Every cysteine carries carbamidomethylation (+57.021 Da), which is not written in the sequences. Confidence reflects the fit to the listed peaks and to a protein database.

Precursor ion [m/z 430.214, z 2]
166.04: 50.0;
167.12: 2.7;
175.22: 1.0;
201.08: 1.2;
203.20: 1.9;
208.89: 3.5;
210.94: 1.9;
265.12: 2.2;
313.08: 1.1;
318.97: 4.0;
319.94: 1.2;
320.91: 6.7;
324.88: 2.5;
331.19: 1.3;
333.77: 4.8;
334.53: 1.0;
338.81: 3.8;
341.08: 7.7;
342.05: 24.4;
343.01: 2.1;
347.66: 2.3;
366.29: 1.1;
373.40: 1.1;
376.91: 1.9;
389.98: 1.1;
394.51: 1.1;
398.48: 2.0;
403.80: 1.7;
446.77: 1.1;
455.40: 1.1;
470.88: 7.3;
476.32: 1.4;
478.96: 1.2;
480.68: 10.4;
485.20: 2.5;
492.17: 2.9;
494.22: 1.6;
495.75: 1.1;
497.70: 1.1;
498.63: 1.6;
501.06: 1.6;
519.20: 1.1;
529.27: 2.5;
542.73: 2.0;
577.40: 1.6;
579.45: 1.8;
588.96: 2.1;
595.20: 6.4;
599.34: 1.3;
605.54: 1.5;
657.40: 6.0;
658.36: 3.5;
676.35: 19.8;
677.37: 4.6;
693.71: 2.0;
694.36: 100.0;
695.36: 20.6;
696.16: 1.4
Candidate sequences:
  DSKYTVF (99%)
Modified residues: none
Theoretical neutral mass: 858.4123 Da
Bonds covered: 4 of 6
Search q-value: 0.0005
Taxon: Schizosaccharomyces pombe
Order not shown by the fragments: D1-S2, Y4-T5
Peak annotations: 166.04 = y1; 265.12 = y2; 529.27 = y4; 595.20 = b5; 657.40 = y5; 676.35 = b6-18; 694.36 = b6; 695.36 = b6 13C

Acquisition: Taxonomy: Schizosaccharomyces pombe OY26. Experimental condition: strain: oy26; material: whole cell lysate; extract: in-gel digest with AspN. Peptides were generated by digestion with Asp-N. Spectra were recorded on LTQ Orbitrap Elite using CID fragmentation. The fragment scans are low resolution (about ±0.5 m/z).